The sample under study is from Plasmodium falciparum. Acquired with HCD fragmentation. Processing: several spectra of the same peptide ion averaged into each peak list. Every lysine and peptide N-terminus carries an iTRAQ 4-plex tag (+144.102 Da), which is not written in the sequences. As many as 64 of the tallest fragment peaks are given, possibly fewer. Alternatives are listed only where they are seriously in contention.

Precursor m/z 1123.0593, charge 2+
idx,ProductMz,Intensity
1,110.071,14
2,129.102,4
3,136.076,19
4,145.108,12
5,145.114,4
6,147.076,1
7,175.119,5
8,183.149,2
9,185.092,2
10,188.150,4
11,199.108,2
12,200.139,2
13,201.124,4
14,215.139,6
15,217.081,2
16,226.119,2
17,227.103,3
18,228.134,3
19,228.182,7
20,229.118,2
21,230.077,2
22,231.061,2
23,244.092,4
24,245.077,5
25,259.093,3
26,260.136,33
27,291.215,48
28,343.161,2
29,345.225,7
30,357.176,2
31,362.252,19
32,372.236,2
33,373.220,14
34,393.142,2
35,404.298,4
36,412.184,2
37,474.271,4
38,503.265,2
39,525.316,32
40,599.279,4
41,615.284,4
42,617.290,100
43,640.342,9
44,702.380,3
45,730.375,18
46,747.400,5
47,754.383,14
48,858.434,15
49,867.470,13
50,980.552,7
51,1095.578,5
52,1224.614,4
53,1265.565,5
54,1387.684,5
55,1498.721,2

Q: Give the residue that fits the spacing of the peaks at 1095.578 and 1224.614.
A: The observed gap, 129.036, agrees with the residue mass of glutamate (E), 129.043.

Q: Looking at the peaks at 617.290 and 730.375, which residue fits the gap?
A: The gap amounts to 113.085; the matching residue is leucine or isoleucine (L/I) at residue mass 113.084.

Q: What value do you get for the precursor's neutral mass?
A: 2244.104 Da = 2 × (m/z − 1.00728).

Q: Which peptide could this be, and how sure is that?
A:
1) DIEDIQYEDILNDYAK	0.99

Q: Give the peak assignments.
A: 136.076 is immonium Y; 145.108 is tag ion; 200.139 is internal-LN-CO; 201.124 is internal-DI-CO; 217.081 is internal-ED-CO; 228.134 is internal-LN; 229.118 is internal-DI; 230.077 is internal-ND; 245.077 is internal-ED; 260.136 is b1; 291.215 is y1; 343.161 is internal-LND; 345.225 is a2; 357.176 is internal-DIQ; 362.252 is y2; 373.220 is b2; 393.142 is internal-NDY; 474.271 is a3; 525.316 is y3; 599.279 is b4-H2O; 617.290 is b4; 640.342 is y4; 702.380 is a5; 730.375 is b5; 754.383 is y5; 858.434 is b6; 867.470 is y6; 980.552 is y7; 1095.578 is y8; 1224.614 is y9; 1265.565 is b9; 1387.684 is y10; 1498.721 is y11-NH3

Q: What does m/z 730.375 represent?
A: At m/z 730.375 the ion is b5, which denotes the first 5 residues (DIEDI), charge 1+.